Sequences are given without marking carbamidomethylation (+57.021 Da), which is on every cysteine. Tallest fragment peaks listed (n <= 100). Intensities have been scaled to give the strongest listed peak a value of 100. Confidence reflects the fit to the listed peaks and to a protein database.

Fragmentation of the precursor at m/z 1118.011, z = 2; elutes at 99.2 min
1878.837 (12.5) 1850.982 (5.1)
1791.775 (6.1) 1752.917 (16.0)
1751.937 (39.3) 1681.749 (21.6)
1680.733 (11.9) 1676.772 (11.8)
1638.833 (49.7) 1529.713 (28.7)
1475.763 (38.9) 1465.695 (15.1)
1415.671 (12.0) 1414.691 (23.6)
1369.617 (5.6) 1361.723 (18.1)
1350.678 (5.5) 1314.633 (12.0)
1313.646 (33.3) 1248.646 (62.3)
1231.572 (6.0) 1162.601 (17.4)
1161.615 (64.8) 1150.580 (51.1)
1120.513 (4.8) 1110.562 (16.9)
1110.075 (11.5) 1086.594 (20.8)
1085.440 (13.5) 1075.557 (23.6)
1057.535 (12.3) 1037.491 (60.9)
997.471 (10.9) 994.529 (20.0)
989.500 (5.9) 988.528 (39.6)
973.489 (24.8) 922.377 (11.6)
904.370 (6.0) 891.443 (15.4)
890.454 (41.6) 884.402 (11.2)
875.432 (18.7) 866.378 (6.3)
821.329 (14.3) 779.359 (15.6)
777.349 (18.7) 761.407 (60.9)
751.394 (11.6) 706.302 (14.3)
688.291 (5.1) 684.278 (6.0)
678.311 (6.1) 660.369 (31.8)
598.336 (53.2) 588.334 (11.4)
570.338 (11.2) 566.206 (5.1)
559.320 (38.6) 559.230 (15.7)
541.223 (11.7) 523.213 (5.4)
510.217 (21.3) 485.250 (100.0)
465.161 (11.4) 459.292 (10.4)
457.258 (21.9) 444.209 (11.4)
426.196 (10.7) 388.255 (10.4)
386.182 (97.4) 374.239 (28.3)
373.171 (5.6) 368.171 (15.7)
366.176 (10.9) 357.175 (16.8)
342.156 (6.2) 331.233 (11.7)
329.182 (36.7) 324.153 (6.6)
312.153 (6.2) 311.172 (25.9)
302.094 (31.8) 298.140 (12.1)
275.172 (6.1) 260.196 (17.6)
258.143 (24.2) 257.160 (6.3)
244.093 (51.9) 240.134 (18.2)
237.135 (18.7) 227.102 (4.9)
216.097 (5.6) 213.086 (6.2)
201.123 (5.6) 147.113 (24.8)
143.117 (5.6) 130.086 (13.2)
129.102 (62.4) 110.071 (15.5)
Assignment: ADGLSDFDTYIM(ox)ETTGQNLK
Match confidence: almost certain
Calculated mass: 2234.0049 Da; Explained intensity: 41%
Interpreted peaks:
147.113,y1+
260.196,y2+
374.239,y3+
559.320,y5+
660.369,y6+
761.407,y7+
890.454,y8+
1037.491,y9+
1150.580,y10+
1313.646,y11+
1414.691,y12+
1529.713,y13+
1676.772,y14+
1878.837,y16+
244.093,b3+
357.175,b4+
444.209,b5+
559.230,b6+
706.302,b7+
821.329,b8+
922.377,b9+
1085.440,b10+
129.102,y1-H2O+
130.086,y1-NH3+
973.489,y9-CH4SO+
426.196,b5-H2O+
541.223,b6-H2O+
688.291,b7-H2O+
904.370,b9-H2O+
216.097,a3+
329.182,a4+
678.311,a7+
240.134,int. GLS-H2O
258.143,int. GLS
373.171,int. DGLS
465.161,int. SDFD

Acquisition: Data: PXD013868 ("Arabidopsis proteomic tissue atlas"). organism=Arabidopsis thaliana. Recorded for this sample: strain: Columbia-0; genotype: wild type. The digesting enzyme was trypsin. MS2 spectra: HCD, acquired on Q Exactive HF.